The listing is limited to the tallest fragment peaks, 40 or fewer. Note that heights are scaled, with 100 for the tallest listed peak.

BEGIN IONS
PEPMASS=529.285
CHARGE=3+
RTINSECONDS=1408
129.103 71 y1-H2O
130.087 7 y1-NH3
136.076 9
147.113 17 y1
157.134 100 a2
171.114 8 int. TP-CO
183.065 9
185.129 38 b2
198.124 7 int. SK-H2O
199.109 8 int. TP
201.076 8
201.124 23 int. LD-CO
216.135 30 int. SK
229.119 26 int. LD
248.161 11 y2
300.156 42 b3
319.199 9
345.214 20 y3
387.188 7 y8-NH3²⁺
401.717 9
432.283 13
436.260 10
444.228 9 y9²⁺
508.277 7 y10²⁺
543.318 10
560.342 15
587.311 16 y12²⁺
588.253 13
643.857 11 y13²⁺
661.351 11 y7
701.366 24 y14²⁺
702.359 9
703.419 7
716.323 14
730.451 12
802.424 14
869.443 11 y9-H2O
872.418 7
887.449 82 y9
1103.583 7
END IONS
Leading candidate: ALDLASKPEGTGTPTK
Confidence in the match: near certain, 99%
Modified residues: none
Calculated mass: 1584.8359 Da
Intensity explained: 77%
Backbone bonds with an ion: 9 of 15
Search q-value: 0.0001
Neutral mass: 1584.833 Da
Residues whose order the peaks leave open: A1-L2, A5-S6, P8-E9, G10-T13

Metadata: Experimental condition: organism: Arabidopsis thaliana; strain: Columbia; material: submerged culture medium; genotype: wild type; medium: B5 liquid medium with 1% sucrose; extract: Lys-C/trypsin digest. Protein digestion was performed with trypsin. Mass spectrometer Q Exactive, fragmentation HCD.